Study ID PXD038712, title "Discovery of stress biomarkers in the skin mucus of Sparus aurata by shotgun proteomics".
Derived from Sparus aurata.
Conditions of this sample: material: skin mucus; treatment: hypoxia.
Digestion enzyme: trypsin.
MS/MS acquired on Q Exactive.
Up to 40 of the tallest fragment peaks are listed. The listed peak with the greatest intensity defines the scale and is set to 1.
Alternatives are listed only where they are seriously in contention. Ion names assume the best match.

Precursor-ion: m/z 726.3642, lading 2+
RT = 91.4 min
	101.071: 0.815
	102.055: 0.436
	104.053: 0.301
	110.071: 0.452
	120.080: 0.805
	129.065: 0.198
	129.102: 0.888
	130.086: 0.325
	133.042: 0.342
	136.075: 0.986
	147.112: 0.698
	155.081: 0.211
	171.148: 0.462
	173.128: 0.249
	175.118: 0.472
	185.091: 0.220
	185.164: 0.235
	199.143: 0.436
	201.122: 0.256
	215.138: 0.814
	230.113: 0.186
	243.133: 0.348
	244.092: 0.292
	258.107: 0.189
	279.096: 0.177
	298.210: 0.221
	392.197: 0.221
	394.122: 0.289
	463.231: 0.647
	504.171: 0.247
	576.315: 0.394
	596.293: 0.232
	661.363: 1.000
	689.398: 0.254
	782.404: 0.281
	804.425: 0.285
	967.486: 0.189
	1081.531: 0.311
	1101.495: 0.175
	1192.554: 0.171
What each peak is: 147.112: y1, 392.197: y3, 463.231: y4, 576.315: y5, 689.398: y6, 804.425: y7, 967.486: y8, 1081.531: y9, 243.133: b2, 129.102: y1-H2O, 130.086: y1-NH3, 1192.554: y10-NH3, 596.293: y10-H2O++, 215.138: a2, 298.210: internal LIA, 101.071: imm(Q), 102.055: imm(E), 104.053: imm(M), 136.075: imm(Y)
Best hit: LEQNYDLIANMK
Assignment confidence: firm
Modifications: none
Calculated mass: 1450.7126 Da
Mass error: +0.8 ppm
Intensity explained: 54%
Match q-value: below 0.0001
Protein: Serpin peptidase inhibitor, clade D (heparin cofactor), member 1 (SERPIND1, A0A671Y9G7)
Observed mass: 1450.714 Da
Order not shown by the fragments: L1-E2, N10-M11